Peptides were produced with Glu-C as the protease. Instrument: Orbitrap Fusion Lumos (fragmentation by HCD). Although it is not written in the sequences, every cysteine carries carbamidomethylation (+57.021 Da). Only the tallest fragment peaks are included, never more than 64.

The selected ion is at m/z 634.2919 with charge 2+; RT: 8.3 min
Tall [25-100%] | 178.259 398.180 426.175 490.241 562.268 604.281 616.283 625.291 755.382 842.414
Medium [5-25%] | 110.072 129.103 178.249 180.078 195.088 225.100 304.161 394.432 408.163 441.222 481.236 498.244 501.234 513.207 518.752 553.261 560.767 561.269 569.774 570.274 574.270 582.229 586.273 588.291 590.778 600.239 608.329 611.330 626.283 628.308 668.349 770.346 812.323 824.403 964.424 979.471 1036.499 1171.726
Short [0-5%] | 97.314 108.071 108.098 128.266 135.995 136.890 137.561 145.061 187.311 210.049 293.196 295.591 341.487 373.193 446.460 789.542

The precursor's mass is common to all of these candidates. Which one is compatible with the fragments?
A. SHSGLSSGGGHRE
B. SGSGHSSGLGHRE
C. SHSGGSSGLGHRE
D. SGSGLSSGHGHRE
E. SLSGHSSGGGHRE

SGSGHSSGLGHRE, labeled B. The b and y ions that match come to 8 for A, 20 for B, 15 for C, 13 for D and 7 for E.

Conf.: 99%
Annotation:
842.414  y8
625.291  precursor-H2O++
755.382  y7
490.241  y9++
398.180  a5
562.268  y11++
426.175  b5
668.349  y6
498.244  y4
110.072  imm. H
518.752  y10++
513.207  b6
481.236  y9-H2O++
225.100  int(HS)
195.088  int(GH)
979.471  y9
553.261  y11-H2O++
824.403  y8-H2O
770.346  b9
561.269  b12++ 13C
441.222  y3
590.778  y12++
560.767  b12++
304.161  y2
600.239  b7
611.330  y5
582.229  b7-H2O
408.163  b5-H2O
964.424  b11
1036.499  y10
145.061  b2